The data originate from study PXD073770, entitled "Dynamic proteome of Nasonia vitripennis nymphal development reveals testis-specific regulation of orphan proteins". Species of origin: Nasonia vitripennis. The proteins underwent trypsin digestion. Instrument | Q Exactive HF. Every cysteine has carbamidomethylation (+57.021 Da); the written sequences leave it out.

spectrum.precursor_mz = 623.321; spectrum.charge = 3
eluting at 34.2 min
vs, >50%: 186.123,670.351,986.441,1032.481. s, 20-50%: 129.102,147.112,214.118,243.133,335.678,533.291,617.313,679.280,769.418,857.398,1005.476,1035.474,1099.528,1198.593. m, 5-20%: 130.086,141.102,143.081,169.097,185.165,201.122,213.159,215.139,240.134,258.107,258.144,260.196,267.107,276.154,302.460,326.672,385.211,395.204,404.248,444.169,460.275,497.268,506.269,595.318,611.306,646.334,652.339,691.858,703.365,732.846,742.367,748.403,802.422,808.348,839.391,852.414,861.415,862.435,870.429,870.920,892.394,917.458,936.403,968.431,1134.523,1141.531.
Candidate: EVDRLEDELVHEKEK
Probability: 99%
Formula: C79H130N22O30
Bond coverage: 9 of 14
Precursor neutral mass: 1866.941 Da
Matched peaks: y5 at 670.351, b8 at 986.441, y1-H2O at 129.102, b9 at 1099.528, b7 at 857.398, prec-H2O(3+) at 617.313, y5(2+) at 335.678, b10 at 1198.593, y6 at 769.418, y1 at 147.112, y4 at 533.291, internal-LE at 243.133, internal-LV at 213.159, internal-LV-CO at 185.165, b7-H2O at 839.391, a2 at 201.122, internal-LE-CO at 215.139, y1-NH3 at 130.086, y3 at 404.248, b14-H2O(2+) at 852.414, b14(2+) at 861.415, b8-H2O at 968.431, y6(2+) at 385.211, y5-H2O(2+) at 326.672, y2-H2O at 258.144, y2 at 276.154, y8-H2O(2+) at 497.268, y8(2+) at 506.269, b12(2+) at 732.846, y5-H2O at 652.339, internal-HEK at 395.204, b6 at 742.367, b5-H2O at 595.318, internal-HE at 267.107